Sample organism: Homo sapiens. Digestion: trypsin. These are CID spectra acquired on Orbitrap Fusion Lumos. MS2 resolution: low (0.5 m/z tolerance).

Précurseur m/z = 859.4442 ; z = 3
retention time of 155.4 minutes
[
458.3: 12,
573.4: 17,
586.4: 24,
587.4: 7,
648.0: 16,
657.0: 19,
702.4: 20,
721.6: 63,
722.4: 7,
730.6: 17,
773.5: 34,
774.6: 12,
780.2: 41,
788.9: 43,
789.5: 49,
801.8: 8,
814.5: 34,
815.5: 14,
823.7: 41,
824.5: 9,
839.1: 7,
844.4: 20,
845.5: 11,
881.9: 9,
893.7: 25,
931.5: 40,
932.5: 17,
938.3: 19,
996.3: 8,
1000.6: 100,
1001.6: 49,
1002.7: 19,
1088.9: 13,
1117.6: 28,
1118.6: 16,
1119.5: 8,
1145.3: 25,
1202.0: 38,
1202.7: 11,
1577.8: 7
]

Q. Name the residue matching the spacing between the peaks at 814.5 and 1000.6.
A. A residue mass of 186.1, that of tryptophan (W), matches the observed gap of 186.1.

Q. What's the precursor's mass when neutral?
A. 2575.311 Da, found by subtracting 1.00728 from the m/z and multiplying the difference by 3.

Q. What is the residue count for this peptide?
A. It has 21 residues.

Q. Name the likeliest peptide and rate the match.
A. [+229.1629]-IATAPMWPNTFWSAAEDGLIR
Estimated confidence: confident

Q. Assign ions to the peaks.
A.
mz,ion
458.3,y4
573.4,y5
586.4,b4
587.4,b4 isotope
648.0,b10-H2O++
657.0,b10++
702.4,y6
721.6,b11-H2O++
730.6,b11++
773.5,y7
774.6,y7 isotope
788.9,y14++
814.5,b6
815.5,b6 isotope
823.7,b12++
844.4,y8
845.5,y8 isotope
881.9,y15++
893.7,b14-H2O++
931.5,y9
932.5,y9 isotope
996.3,y17++
1000.6,b7
1001.6,b7 isotope
1088.9,b18++
1117.6,y10 or y20++
1145.3,b19++
1202.0,b20++

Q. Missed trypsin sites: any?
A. There are none.

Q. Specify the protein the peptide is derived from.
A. WD and tetratricopeptide repeats protein 1 (WDTC1, Q8N5D0), residues 140 to 160.